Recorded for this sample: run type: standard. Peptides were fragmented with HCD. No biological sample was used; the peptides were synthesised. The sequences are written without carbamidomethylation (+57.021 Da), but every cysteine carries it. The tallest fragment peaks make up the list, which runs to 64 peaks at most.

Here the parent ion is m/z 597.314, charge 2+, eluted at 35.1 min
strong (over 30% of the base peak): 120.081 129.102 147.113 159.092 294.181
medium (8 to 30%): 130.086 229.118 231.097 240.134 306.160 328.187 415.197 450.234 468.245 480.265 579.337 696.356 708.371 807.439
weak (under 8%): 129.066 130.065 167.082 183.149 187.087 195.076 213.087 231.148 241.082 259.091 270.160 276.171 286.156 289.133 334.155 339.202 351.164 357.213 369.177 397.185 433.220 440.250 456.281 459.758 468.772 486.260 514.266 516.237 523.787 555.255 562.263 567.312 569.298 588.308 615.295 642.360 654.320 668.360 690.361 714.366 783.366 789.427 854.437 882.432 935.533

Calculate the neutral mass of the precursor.
Neutral mass = 2 × (m/z − 1.00728) = 1192.613 Da.

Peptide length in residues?
It has 9 residues.

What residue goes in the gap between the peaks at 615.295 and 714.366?
A difference of 99.071 is observed; it matches valine (V), residue mass 99.068.

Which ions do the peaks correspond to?
147.113: y1+ +K, 294.181: y2+ +F, 480.265: y3+ +W, 708.371: y5+ +EV, 807.439: y6+ +V, 935.533: y7+ +K, 259.091: b2+ +EE, 486.260: b4+ +KV, 615.295: b5+ +E, 714.366: b6+ +V, 129.102: y1-H2O+, 130.086: y1-NH3+, 276.171: y2-H2O+, 690.361: y5-H2O+, 789.427: y6-H2O+, 459.758: y7-NH3++, 523.787: y8-H2O++, 241.082: b2-H2O+, 369.177: b3-H2O+, 468.245: b4-H2O+, 696.356: b6-H2O+, 882.432: b7-H2O+, 231.097: a2+, 588.308: p-H2O++, 229.118: internal-VE, 286.156: internal-VW, 306.160: internal-WF-CO, 328.187: internal-VEV, 334.155: internal-WF, 339.202: internal-EKV-H2O, 357.213: internal-EKV, 397.185: internal-EVW-H2O, 415.197: internal-EVW, 433.220: internal-VWF, 456.281: internal-KVEV, 514.266: internal-VEVW, 562.263: internal-EVWF, 120.081: F immonium, 159.092: W immonium

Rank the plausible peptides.
EEKVEVWFK
Conf.: near certain, 99%
Could also be: -

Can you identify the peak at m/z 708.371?
It is y5+ at m/z 708.371: the last 5 residues (EVWFK), charge 1+.